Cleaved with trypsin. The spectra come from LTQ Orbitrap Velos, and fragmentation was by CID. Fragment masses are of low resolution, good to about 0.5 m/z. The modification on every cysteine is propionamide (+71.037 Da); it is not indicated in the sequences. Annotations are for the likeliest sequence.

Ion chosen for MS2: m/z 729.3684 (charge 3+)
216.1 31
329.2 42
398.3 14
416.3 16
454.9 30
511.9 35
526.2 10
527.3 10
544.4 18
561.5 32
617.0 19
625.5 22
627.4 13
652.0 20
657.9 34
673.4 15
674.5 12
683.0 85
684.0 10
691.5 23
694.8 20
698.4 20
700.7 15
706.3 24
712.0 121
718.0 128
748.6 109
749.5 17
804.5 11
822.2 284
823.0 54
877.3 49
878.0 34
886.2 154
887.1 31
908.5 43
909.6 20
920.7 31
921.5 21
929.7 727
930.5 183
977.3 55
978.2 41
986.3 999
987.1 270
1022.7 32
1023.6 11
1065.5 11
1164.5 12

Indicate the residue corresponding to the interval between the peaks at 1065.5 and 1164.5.
Here the gap is 99.0, a match for valine (V) with its residue mass of 99.1.

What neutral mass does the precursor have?
That works out to 2185.083 Da: (m/z − 1.00728) × 3.

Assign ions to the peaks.
y6 698.4 | y8 908.5 | y8(2+) 454.9 | y9 1022.7 | y9(2+) 511.9 | y10(2+) 561.5 | y11(2+) 625.5 | y12(2+) 683.0 | y13(2+) 748.6 | y14(2+) 822.2 | y15(2+) 886.2 | y16(2+) 929.7 | y17(2+) 986.3 | b2 216.1 | b3 329.2 | b9 1065.5 | b10 1164.5 | y16-H2O(2+) 920.7 | y8 M+1 909.6 | y9 M+1 1023.6

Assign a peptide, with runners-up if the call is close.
{"SQLSQFMDQVNPLAELTHK": "confident, 99%"}

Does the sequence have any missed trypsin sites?
No site was missed.

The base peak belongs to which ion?
The peak at m/z 986.3 comes from y17(2+), that is, the last 17 residues (LSQFMDQVNPLAELTHK), charge 2+.